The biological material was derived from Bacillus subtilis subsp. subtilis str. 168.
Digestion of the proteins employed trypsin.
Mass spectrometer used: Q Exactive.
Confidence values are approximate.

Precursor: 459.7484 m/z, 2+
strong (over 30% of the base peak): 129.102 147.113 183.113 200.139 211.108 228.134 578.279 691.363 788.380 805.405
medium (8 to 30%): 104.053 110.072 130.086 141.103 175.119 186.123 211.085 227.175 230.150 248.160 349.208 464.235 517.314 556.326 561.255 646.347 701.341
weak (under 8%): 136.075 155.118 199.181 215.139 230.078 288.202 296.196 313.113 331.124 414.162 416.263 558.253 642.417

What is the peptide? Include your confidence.
ININDTTK, almost certain, 99%

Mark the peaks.
129.10: y1-H2O | 130.09: y1-NH3 | 147.11: y1 | 200.14: a2 | 211.11: b2-NH3 | 228.13: b2 | 230.08: ND internal | 230.15: y2-H2O | 248.16: y2 | 313.11: NDT-H2O internal | 331.12: NDT internal | 349.21: y3 | 464.24: y4 | 561.26: y5-NH3 | 578.28: y5 | 691.36: y6 | 788.38: y7-NH3 | 805.41: y7

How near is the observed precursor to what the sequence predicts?
Taking 459.7482 as the calculated m/z, the error equals +0.5 ppm.

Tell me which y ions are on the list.
y1, y2, y3, y4, y5, y6 and y7.

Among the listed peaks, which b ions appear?
b2.

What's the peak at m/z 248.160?
m/z 248.160 = y2; the last 2 residues (TK), charge 1+.